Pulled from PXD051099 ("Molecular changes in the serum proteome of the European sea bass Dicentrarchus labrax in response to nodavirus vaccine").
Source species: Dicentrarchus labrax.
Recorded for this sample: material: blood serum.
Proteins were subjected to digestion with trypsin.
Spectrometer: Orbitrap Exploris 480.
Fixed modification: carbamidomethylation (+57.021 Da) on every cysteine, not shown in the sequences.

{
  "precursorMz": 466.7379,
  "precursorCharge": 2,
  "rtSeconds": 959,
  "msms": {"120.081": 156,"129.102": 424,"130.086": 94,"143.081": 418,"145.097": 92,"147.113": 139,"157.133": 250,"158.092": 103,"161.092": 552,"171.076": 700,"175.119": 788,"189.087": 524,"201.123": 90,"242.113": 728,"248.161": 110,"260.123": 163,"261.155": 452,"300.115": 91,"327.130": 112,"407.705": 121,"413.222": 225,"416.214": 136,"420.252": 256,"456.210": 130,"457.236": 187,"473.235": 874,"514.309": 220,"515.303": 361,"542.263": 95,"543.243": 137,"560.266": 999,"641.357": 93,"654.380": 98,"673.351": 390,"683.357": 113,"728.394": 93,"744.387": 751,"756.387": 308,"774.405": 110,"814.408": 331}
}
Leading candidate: STAISPDNK, firm
Mods: none
Elemental formula: C38H65N11O16
Mass error: +0.2 ppm
From protein: EGF-like domain-containing protein (LOC127374539, A0A8C4H5Z3)
Organism: Dicentrarchus labrax
Order taken from the database: S1-T2, P6-D7
Fragment assignments:
y1-18 129.102
y1-17 130.086
y1 147.113
a2 161.092
b2-18 171.076
b2 189.087
IS internal 201.123
b3-18 242.113
b3 260.123
y2 261.155
PDN internal 327.130
y4-17 456.210
y4 473.235
y5-17 543.243
y5 560.266
y6 673.351
y7 744.387